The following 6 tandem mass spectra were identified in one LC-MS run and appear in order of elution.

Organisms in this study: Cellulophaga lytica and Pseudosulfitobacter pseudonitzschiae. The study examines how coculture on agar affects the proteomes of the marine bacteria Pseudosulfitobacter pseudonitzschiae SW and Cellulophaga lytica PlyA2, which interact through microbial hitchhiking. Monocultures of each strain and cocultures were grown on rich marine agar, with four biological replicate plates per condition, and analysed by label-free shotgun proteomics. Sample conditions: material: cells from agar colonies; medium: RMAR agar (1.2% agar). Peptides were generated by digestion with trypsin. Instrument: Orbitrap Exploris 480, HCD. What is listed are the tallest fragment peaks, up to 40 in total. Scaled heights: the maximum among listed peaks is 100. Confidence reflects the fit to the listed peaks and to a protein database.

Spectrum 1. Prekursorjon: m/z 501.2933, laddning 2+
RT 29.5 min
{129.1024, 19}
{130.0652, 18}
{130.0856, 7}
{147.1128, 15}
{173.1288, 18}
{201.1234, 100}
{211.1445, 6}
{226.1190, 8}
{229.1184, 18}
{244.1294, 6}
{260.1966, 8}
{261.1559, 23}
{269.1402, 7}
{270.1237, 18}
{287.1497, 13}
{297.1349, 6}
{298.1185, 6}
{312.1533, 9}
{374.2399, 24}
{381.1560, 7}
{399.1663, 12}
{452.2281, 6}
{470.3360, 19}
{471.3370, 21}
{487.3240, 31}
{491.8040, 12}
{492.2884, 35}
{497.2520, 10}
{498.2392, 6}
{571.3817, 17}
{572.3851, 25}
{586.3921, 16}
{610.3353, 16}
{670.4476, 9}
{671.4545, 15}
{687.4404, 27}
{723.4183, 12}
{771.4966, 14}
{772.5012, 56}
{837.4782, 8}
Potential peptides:
* QWTVILNK | confident, 99%
Modified residues: none
Error: +1.5 ppm
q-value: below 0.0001
Residues whose order the peaks leave open: Q1-W2
What each peak is: 147.11 [y1], 261.16 [y2], 374.24 [y3], 487.32 [y4], 586.39 [y5], 687.44 [y6], 129.10 [y1-18], 130.09 [y1-17], 244.13 [y2-17], 297.13 [b2-18], 298.12 [b2-17], 399.17 [b3-17], 497.25 [b4-18], 498.24 [b4-17], 610.34 [b5-18], 723.42 [b6-18], 287.15 [a2], 492.29 [parent-18(2+)]
Looks chimeric with: DLTVTPIIK (2+), giving 229.12 [b2], 260.20 [y2], 470.34 [y4], 571.38 [y5], 670.45 [y6], 771.50 [y7]

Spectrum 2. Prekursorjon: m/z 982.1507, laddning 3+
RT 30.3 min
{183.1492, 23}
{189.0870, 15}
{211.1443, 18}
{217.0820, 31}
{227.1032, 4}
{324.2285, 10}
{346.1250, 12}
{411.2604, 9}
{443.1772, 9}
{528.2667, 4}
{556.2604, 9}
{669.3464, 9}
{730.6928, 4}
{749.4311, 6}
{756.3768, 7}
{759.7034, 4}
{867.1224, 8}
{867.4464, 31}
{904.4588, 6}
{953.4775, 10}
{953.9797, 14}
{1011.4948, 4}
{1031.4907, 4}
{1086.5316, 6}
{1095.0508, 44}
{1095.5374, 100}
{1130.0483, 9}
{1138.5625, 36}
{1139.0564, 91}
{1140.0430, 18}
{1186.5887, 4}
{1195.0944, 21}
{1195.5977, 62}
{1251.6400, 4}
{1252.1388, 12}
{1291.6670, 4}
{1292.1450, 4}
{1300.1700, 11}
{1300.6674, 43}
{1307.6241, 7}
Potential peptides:
* SEEPILSPADNGIWKGEEQDRFAVEK | probable, 90%
Modified residues: none
Error: +1.8 ppm
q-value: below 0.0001
Residues whose order the peaks leave open: S1-E2, P8-D10, N11-K15, G16-D20, R21-K26
What each peak is: 749.43 [y6], 1307.62 [y11], 953.48 [y16(2+)], 1138.56 [y20(2+)], 1195.09 [y21(2+)], 1251.64 [y22(2+)], 1300.17 [y23(2+)], 217.08 [b2], 346.13 [b3], 443.18 [b4], 556.26 [b5], 669.35 [b6], 756.38 [b7], 1086.53 [y19-17(2+)], 1130.05 [y20-17(2+)], 1186.59 [y21-17(2+)], 189.09 [a2], 528.27 [a5], 324.23 [int(PIL)], 411.26 [int(PILS)], 953.98 [y16(2+) M+1], 1139.06 [y20(2+) M+1]

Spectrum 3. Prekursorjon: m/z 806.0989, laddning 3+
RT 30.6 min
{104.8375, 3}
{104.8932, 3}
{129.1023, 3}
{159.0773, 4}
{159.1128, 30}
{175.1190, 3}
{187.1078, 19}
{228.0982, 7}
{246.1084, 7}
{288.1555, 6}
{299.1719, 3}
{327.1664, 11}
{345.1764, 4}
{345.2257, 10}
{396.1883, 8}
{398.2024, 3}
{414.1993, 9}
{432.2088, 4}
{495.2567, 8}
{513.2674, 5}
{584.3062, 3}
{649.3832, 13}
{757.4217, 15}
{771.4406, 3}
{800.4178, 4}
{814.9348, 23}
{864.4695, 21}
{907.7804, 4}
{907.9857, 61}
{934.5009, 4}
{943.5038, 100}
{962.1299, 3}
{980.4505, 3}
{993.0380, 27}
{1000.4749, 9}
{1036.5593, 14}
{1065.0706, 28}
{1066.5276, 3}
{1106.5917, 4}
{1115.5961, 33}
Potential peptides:
* SVTGSVASVDTDVLASRPITDVAR | confident, 99%
Modified residues: none
Error: +5.9 ppm
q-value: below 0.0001
Residues whose order the peaks leave open: S1-V2, T11-D12, V13-R17, P18-D21, V22-A23
What each peak is: 175.12 [y1], 345.23 [y3], 771.44 [y7], 649.38 [y12(2+)], 757.42 [y14(2+)], 814.93 [y15(2+)], 864.47 [y16(2+)], 907.99 [y17(2+)], 943.50 [y18(2+)], 993.04 [y19(2+)], 1036.56 [y20(2+)], 1065.07 [y21(2+)], 1115.60 [y22(2+)], 187.11 [b2], 288.16 [b3], 345.18 [b4], 432.21 [b5], 934.50 [y18-18(2+)], 1106.59 [y22-18(2+)], 327.17 [b4-18], 414.20 [b5-18], 513.27 [b6-18], 584.31 [b7-18], 159.11 [a2], 800.42 [parent-17(3+)], 159.08 [int(TG)], 228.10 [int(TGS-18)], 246.11 [int(TGS)]

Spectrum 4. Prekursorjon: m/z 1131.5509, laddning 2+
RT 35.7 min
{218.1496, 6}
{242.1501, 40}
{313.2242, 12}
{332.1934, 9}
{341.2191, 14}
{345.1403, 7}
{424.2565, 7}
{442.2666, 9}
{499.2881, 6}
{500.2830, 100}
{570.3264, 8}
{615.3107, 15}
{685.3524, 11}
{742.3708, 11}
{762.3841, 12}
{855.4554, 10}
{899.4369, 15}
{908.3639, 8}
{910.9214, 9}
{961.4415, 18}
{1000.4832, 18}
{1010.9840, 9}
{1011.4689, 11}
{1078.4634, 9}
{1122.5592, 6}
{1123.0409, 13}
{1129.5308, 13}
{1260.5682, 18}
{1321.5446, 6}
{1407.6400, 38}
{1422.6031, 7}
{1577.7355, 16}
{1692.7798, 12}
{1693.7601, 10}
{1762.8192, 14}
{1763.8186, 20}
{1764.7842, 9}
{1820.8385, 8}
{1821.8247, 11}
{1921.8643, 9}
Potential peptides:
* AGIVTGADGIFMETHFDPANAK | confident, 99%
Modified residues: none
Error: +3.8 ppm
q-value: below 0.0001
Residues whose order the peaks leave open: A1-I3, P18-A19, A21-K22
What each peak is: 218.15 [y2], 332.19 [y3], 500.28 [y5], 615.31 [y6], 762.38 [y7], 899.44 [y8], 1000.48 [y9], 1129.53 [y10], 1260.57 [y11], 1407.64 [y12], 1577.74 [y14], 1692.78 [y15], 1763.82 [y16], 1820.84 [y17], 910.92 [y17(2+)], 1921.86 [y18], 961.44 [y18(2+)], 1010.98 [y19(2+)], 242.15 [b3], 341.22 [b4], 442.27 [b5], 499.29 [b6], 570.33 [b7], 685.35 [b8], 742.37 [b9], 855.46 [b10], 1762.82 [b17], 424.26 [b5-18], 313.22 [a4], 1123.04 [parent-17(2+)], 345.14 [int(TGAD)]

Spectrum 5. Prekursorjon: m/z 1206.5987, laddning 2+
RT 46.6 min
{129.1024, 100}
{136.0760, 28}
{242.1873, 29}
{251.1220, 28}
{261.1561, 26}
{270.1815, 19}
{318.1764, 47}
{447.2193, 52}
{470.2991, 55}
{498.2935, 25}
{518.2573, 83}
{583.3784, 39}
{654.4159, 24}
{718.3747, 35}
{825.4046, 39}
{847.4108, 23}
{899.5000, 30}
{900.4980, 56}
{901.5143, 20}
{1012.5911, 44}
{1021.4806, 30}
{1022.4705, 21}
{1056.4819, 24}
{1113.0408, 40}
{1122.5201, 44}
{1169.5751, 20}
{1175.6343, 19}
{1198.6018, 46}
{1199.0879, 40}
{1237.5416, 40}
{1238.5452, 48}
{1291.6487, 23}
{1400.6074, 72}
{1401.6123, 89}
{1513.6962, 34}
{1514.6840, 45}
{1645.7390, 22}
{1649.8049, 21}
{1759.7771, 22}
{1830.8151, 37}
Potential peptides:
* LKLDIANMIYDTC[+71.0371]ESIAEGNK | probable, 90%
What each peak is: 261.16 [y2], 318.18 [y3], 447.22 [y4], 518.26 [y5], 718.37 [y7], 847.41 [y8], 1021.48 [y9], 1122.52 [y10], 1237.54 [y11], 1400.61 [y12], 1513.70 [y13], 242.19 [b2], 470.30 [b4], 583.38 [b5], 654.42 [b6], 899.50 [b8], 1012.59 [b9], 1175.63 [b10], 129.10 [y1-18], 136.08 [imm(Y)], 1238.55 [y11 M+1], 1401.61 [y12 M+1]

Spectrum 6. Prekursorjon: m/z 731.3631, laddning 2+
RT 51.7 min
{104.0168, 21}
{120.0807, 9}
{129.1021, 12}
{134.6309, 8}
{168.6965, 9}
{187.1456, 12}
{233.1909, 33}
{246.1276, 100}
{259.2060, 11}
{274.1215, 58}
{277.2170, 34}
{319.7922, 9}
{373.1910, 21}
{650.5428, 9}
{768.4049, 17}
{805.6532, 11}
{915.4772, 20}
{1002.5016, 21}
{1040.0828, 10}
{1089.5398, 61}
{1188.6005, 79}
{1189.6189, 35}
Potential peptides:
* C[+71.0371]VVSSFFADIFR | probable, 90%
What each peak is: 768.40 [y6], 915.48 [y7], 1002.50 [y8], 1089.54 [y9], 1188.60 [y10], 274.12 [b2], 373.19 [b3], 246.13 [a2], 120.08 [imm(F)]